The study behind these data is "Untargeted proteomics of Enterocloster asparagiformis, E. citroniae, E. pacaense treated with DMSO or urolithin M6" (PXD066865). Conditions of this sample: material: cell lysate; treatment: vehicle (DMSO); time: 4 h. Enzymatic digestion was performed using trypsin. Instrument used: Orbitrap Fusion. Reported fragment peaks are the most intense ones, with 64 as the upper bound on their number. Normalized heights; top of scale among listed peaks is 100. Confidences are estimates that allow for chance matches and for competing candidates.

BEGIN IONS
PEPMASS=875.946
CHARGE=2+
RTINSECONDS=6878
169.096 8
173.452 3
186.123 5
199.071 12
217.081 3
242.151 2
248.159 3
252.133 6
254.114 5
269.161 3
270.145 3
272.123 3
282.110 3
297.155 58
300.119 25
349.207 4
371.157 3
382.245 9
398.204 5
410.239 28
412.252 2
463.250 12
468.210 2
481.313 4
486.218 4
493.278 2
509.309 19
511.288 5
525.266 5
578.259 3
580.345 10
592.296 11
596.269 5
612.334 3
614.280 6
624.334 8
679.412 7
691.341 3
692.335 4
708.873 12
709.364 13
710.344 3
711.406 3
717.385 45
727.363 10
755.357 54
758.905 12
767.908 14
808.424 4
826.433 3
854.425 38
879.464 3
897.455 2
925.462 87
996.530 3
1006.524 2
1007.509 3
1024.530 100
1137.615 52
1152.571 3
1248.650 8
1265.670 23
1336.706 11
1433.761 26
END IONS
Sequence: DTTPAQIVAVYENTTK
Certainty: almost certain, 99%
Backbone bonds with an ion: 13 of 15
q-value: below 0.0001
Precursor neutral mass: 1749.877 Da
Order taken from the database: D1-T2, T15-K16
Peak annotations: y2 248.159, y3 349.207, y4 463.250, y5 592.296, y6 755.357, y7 854.425, y8 925.462, y9 1024.530, y10 1137.615, y11 1265.670, y12 1336.706, y13 1433.761, y13++ 717.385, y14++ 767.908, b2 217.081, b5 486.218, b6 614.280, b7 727.363, b8 826.433, b9 897.455, b10 996.530, y9-H2O 1006.524, y9-NH3 1007.509, y11-NH3 1248.650, y11-H2O++ 624.334, y13-NH3++ 708.873, y14-H2O++ 758.905, b2-H2O 199.071, b3-H2O 300.119, b5-H2O 468.210, b6-H2O 596.269, b8-H2O 808.424, b9-H2O 879.464, internal PA 169.096, internal QI 242.151, internal TPA-H2O 252.133, internal TPA 270.145, internal PAQ 297.155, internal TPAQ 398.204, internal PAQI 410.239, internal AQIV 412.252, internal PAQIV 509.309, internal PAQIVA 580.345